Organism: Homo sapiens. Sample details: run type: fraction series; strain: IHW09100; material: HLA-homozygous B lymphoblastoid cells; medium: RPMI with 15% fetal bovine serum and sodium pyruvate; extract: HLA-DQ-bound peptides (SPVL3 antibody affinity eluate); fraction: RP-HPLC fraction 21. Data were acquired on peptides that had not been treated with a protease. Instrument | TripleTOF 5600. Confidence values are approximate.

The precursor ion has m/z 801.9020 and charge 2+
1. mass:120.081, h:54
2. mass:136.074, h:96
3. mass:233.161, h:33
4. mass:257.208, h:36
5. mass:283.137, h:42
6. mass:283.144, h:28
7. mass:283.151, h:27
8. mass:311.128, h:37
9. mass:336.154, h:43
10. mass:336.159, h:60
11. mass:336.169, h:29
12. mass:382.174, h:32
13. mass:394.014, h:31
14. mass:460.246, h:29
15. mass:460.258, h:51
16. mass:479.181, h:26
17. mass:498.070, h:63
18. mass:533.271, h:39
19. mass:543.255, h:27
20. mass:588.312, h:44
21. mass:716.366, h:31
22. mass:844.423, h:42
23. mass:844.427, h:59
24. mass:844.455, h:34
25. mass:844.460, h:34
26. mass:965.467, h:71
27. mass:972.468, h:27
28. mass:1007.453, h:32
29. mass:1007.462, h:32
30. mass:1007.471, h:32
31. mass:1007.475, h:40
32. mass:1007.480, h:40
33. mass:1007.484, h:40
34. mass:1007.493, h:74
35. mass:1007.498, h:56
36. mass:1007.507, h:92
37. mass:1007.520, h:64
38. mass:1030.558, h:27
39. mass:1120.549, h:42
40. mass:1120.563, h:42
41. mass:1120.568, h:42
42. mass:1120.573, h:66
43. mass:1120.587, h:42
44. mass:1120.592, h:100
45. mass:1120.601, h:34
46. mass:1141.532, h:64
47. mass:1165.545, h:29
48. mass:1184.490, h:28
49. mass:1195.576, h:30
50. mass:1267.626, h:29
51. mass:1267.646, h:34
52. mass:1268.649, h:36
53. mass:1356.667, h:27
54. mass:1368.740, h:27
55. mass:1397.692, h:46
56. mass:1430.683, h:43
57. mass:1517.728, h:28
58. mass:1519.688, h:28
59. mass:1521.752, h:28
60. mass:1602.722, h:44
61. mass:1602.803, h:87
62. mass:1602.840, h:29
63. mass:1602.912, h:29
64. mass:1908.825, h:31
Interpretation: TAYFLYQQQGRLD
Reliability: 99%
Mass error: +3.5 ppm
Intensity explained: 29%
Protein match: HLA class II histocompatibility antigen gamma chain (CD74, P04233)
Residues: 67-79
Neutral mass: 1601.789 Da
Stretches of unproven order: T1-A2, G10-R11, L12-D13
Assignments:
120.081	Imm-F
136.074	Imm-Y
336.154	b3
382.174	internal-AYF
460.246	y4
533.271	internal-LYQQ
588.312	y5
716.366	y6
844.427	y7
1007.493	y8
1120.573	y9
1267.646	y10
1268.649	y10 M+1
1356.667	b11
1430.683	y11
1602.803	prec